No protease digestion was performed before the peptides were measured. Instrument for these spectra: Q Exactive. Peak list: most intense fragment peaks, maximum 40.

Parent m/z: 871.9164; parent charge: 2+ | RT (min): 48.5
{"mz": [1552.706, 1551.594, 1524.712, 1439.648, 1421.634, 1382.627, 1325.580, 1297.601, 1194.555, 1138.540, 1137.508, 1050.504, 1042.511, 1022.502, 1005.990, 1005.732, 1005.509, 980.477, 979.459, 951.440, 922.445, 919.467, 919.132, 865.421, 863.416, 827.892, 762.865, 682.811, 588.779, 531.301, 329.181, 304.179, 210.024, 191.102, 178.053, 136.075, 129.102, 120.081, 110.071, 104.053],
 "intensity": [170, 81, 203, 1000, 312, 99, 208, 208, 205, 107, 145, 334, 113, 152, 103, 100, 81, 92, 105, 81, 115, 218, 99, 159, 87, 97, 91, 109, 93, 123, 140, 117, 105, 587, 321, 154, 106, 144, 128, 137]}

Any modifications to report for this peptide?
None to report.

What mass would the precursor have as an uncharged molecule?
Evaluating 2 × (m/z − 1.00728) gives 1741.818 Da.

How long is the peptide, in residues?
Residue count: 20.

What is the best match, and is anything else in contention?
FRGGLGGGYGGASGMGGITA - 0.99

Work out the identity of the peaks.
104.053: imm. M
120.081: imm. F
136.075: imm. Y
191.102: y2
304.179: b2
329.181: GGIT internal
531.301: b5
588.779: b14-H2O 2+
682.811: b16-H2O 2+
863.416: precursor-NH3 2+
865.421: b9
922.445: b10
979.459: b11
1050.504: b12
1137.508: y14-H2O
1194.555: b14
1297.601: a15
1325.580: b15
1382.627: b16
1421.634: b17-H2O
1439.648: b17
1552.706: b18